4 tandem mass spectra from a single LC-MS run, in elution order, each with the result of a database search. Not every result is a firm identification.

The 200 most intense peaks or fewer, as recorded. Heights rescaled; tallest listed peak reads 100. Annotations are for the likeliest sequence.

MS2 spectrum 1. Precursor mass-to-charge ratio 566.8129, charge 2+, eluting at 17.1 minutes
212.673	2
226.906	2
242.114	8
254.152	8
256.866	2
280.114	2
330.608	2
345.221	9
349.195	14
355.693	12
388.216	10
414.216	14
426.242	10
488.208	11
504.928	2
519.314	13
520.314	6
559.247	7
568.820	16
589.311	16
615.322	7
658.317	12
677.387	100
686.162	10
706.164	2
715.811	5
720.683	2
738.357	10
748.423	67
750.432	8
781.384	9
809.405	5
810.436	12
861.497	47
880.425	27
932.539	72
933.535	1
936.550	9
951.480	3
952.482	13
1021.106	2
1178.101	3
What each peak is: 519.314 = y5 | 677.387 = y7 | 748.423 = y8 | 861.497 = y9 | 932.539 = y10 | 388.216 = y4-H2O | 520.314 = y5 isotope | 933.535 = y10 isotope
Candidates, best first: {"AEALASAIASTK": "fairly confident"}
Mods: none
Protein's organism: Homo sapiens
Residues whose order the peaks leave open: A1-E2, S6-A7, I8-K12

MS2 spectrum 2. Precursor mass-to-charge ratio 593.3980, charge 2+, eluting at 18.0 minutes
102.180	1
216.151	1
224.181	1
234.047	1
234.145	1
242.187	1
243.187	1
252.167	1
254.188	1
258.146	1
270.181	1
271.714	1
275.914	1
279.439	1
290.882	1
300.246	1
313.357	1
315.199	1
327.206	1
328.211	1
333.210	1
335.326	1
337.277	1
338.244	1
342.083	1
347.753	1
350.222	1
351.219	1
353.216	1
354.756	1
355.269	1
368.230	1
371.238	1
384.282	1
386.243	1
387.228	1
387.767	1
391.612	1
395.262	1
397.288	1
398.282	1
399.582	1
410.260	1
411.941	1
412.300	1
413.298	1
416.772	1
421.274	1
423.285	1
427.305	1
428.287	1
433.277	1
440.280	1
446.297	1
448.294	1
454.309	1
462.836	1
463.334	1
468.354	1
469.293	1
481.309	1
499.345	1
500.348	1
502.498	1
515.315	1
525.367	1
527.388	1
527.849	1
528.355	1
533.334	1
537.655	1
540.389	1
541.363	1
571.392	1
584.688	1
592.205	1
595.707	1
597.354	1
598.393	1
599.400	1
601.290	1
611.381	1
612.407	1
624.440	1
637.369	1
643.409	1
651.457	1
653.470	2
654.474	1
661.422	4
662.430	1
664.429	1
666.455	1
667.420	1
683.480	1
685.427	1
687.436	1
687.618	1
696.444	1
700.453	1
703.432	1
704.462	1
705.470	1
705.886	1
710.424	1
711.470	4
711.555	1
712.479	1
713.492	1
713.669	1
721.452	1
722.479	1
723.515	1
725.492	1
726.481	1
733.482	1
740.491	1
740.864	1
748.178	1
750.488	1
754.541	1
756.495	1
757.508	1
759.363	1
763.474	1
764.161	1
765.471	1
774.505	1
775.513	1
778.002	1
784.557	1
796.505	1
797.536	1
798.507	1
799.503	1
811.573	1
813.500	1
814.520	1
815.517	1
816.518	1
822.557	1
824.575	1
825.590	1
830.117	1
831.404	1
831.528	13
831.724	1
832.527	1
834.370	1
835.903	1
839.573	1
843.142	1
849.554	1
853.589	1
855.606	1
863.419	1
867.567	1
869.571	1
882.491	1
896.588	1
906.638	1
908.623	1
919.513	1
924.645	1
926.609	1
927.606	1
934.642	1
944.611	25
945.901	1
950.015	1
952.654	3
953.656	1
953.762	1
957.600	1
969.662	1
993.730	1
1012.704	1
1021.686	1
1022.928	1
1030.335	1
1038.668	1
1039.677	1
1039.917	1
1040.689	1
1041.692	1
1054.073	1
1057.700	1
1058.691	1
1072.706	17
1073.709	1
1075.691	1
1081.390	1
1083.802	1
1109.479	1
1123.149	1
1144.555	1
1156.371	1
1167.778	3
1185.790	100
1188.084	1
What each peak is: 234.145 = y2 | 333.210 = y3 | 446.297 = y4 | 661.422 = y6 | 774.505 = y7 | 831.528 = y8 | 944.611 = y9 | 1072.706 = y10 | 242.187 = b2 | 355.269 = b3 | 653.470 = b6 | 853.589 = b8 | 952.654 = b9 | 1039.677 = b10 | 315.199 = y3-H2O | 428.287 = y4-H2O | 515.315 = y5-H2O | 643.409 = y6-H2O | 756.495 = y7-H2O | 926.609 = y9-H2O | 527.849 = y10-H2O^2+ | 338.244 = b3-NH3 | 395.262 = b4-NH3 | 254.188 = b5-H2O^2+ | 934.642 = b9-H2O | 825.590 = a8 | 1185.790 = parent | 654.474 = b6 isotope | 662.430 = y6 isotope | 775.513 = y7 isotope | 832.527 = y8 isotope | 927.606 = y9-H2O isotope | 953.656 = b9 isotope | 1040.689 = b10 isotope | 1041.692 = b10 2nd isotope | 1073.709 = y10 isotope
Candidates, best first: {"IKLGLKSLVSK": "leaning", "IKLGIKSLVSK": "doubtful"}

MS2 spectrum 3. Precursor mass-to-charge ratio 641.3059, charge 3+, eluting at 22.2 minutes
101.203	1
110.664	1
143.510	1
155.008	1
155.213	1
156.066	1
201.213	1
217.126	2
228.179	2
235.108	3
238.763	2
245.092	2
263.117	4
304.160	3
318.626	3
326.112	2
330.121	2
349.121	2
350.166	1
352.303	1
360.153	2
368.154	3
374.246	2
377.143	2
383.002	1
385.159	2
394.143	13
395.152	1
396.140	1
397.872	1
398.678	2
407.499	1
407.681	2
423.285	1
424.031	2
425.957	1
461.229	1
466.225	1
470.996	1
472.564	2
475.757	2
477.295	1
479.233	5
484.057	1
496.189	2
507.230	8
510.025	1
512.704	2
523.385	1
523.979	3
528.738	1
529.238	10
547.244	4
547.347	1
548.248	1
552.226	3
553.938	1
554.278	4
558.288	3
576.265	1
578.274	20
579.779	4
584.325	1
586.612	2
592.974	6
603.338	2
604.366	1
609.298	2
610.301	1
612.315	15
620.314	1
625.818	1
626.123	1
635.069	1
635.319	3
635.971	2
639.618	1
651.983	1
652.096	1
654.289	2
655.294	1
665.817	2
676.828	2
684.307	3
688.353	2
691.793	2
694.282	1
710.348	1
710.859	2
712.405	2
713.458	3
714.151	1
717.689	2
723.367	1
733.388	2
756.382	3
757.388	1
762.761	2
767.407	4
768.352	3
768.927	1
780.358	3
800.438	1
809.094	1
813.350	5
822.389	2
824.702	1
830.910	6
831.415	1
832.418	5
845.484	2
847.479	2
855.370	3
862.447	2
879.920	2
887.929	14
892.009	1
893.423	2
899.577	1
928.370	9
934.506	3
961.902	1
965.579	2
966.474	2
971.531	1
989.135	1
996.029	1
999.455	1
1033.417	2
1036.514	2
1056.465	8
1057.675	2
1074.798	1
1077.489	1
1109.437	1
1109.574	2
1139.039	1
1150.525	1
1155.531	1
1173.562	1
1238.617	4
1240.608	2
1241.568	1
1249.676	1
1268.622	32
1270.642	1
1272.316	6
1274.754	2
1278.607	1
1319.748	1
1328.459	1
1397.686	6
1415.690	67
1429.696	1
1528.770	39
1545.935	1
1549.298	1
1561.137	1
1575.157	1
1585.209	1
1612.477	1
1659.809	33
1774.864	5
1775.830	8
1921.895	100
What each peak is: 304.160 = y2 | 547.244 = y4 | 684.307 = y5 | 813.350 = y6 | 928.370 = y7 | 1056.465 = y8 | 528.738 = y8^2+ | 1155.531 = y9 | 578.274 = y9^2+ | 1268.622 = y10 | 1415.690 = y11 | 1528.770 = y12 | 1659.809 = y13 | 1774.864 = y14 | 887.929 = y14^2+ | 394.143 = b3 | 507.230 = b4 | 654.289 = b5 | 1109.574 = b9 | 1238.617 = b10 | 688.353 = b11^2+ | 529.238 = y4-H2O | 625.818 = y10-H2O^2+ | 1397.686 = y11-H2O | 756.382 = y12-NH3^2+ | 245.092 = b2-H2O | 235.108 = a2 | 479.233 = a4 | 374.246 = int. IFI | 548.248 = y4 isotope | 655.294 = b5 isotope
Candidates, best first: {"FDMIFIVKDEHNEER": "confident"}
Mods: none
Protein's organism: Homo sapiens
Residues whose order the peaks leave open: N12-E13, E14-R15

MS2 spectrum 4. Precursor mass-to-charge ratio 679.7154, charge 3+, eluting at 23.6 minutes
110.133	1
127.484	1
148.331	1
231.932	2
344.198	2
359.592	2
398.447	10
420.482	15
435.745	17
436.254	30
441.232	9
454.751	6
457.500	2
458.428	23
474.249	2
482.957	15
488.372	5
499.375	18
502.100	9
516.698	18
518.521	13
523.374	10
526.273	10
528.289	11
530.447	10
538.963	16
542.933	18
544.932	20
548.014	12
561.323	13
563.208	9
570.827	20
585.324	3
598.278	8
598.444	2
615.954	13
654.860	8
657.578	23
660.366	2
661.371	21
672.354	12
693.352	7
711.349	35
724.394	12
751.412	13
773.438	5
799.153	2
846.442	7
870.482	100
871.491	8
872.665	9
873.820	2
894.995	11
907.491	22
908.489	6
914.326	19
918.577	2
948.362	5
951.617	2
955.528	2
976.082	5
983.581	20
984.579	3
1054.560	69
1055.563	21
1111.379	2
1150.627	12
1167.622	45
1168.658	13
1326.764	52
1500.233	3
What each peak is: 660.366 = y6 | 773.438 = y7 | 870.482 = y8 | 435.745 = y8^2+ | 983.581 = y9 | 1326.764 = y12 | 907.491 = b8 | 1054.560 = b9 | 1167.622 = b10 | 693.352 = b6-H2O | 344.198 = int. PVF | 871.491 = y8 isotope | 908.489 = b8 isotope | 984.579 = y9 isotope | 1055.563 = b9 isotope
Candidates, best first: {"IHHHSVPVFIPLEEIAAK": "fairly confident"}
Mods: none
Protein's organism: Homo sapiens
Residues whose order the peaks leave open: I1-V6, P7-V8, E13-K18

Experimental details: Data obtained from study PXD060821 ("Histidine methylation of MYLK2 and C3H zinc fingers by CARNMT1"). Species in the dataset: Caenorhabditis elegans and Homo sapiens. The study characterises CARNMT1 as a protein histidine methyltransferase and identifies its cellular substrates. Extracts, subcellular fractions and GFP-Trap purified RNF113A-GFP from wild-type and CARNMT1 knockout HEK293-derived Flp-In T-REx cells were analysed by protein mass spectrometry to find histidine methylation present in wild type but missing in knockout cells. Proteolytic enzyme: trypsin. Instrument for these spectra: timsTOF Pro.